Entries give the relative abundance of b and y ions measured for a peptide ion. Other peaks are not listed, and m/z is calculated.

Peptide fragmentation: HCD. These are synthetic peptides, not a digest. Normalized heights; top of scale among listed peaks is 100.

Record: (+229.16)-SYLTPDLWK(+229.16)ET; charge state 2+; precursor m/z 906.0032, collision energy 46
317.202(100) b1
453.268(23) y5(2+)
480.266(93) b2
593.350(48) b3
606.366(13) y3
694.397(19) b4
792.445(5) y4
905.529(3) y5
906.477(16) b6
1019.561(2) b7
1020.556(1) y6
1117.609(2) y7

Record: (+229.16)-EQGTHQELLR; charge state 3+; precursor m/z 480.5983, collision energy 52
175.119(100) y1
288.203(12) y2
359.213(75) b1
391.703(6) b5(2+)
401.287(22) y3
487.271(53) b2
530.330(12) y4
544.293(53) b3
645.341(25) b4
658.388(16) y5
795.447(3) y6

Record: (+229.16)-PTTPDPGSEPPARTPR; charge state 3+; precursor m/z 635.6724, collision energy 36
175.119(6) y1
272.172(2) y2
373.219(1) y3
397.735(39) y7(2+)
428.271(3) b2
529.318(8) b3
582.810(100) y11(2+)
600.358(2) y5
688.849(2) y13(2+)
739.373(1) y14(2+)
741.398(52) b5
794.463(5) y7
895.472(2) b7
982.504(2) b8
1111.547(6) b9
1164.612(3) y11

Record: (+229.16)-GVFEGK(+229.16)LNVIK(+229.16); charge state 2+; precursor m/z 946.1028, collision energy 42
287.192(73) b1
376.276(100) y1
386.260(74) b2
489.360(41) y2
533.328(33) b3
538.829(9) b6(2+)
586.910(2) y6(2+)
588.428(15) y3
595.371(5) b7(2+)
615.421(7) y7(2+)
652.392(36) b8(2+)
662.371(38) b4
679.942(3) y8(2+)
701.927(4) b9(2+)
702.471(17) y4
719.393(14) b5
753.476(3) y9(2+)
758.469(1) b10(2+)
815.555(10) y5
1076.651(23) b6
1189.734(11) b7
1229.835(6) y7
1303.777(28) b8
1402.846(7) b9
1505.946(2) y9
1515.930(3) b10

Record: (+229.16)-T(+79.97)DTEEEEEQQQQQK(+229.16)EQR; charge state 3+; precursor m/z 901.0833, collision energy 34
175.119(53) y1
303.178(100) y2
395.243(11) y4(2+)
411.184(46) b1
432.220(23) y3
459.272(14) y5(2+)
523.301(9) y6(2+)
526.211(49) b2
587.331(16) y7(2+)
627.259(5) b3
651.360(24) y8(2+)
715.389(80) y9(2+)
756.301(14) b4
779.910(51) y10(2+)
789.478(14) y4
844.432(44) y11(2+)
885.344(26) b5
908.953(54) y12(2+)
917.537(14) y5
973.474(44) y13(2+)
1014.387(20) b6
1037.996(24) y14(2+)
1088.519(94) y15(2+)
1143.429(14) b7
1146.033(69) y16(2+)
1173.654(20) y7
1200.036(18) b15(2+)
1264.066(11) b16(2+)
1301.712(12) y8
1400.530(7) b9

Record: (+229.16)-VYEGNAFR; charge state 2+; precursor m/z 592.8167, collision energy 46
175.119(100) y1
322.187(12) y2
329.239(65) b1
393.224(23) y3
492.302(40) b2
564.289(41) y5
621.345(34) b3
678.366(47) b4
693.331(9) y6
792.409(54) b5
856.395(15) y7
863.446(7) b6

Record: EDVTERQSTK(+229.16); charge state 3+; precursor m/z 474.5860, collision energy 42
245.077(17) b2
376.276(41) y1
424.761(29) y5(2+)
477.323(26) y2
489.283(35) y6(2+)
539.806(100) y7(2+)
564.355(30) y3
589.341(28) y8(2+)
646.854(10) y9(2+)
692.414(15) y4

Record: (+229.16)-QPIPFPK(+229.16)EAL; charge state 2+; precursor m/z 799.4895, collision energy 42
358.229(100) b1
393.750(1) y5(2+)
455.282(23) b2
568.366(26) b3
633.902(2) b7(2+)
665.418(1) b4
689.440(5) y4
698.424(2) b8(2+)
786.492(72) y5
812.487(5) b5
933.561(8) y6
1030.613(34) y7
1143.698(2) y8
1240.750(6) y9

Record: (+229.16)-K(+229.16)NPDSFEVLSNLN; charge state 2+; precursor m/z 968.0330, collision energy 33
133.061(4) y1
246.145(9) y2
360.188(2) y3
447.220(2) y4
574.329(11) b6(2+)
587.428(11) b1
638.851(100) b7(2+)
688.385(89) b8(2+)
701.471(13) b2
744.927(46) b9(2+)
788.443(23) b10(2+)
845.464(25) b11(2+)
902.006(7) b12(2+)
913.551(10) b4
1000.583(2) b5
1147.651(3) b6
1276.694(9) b7
1375.762(7) b8
1488.846(3) b9
1575.878(1) b10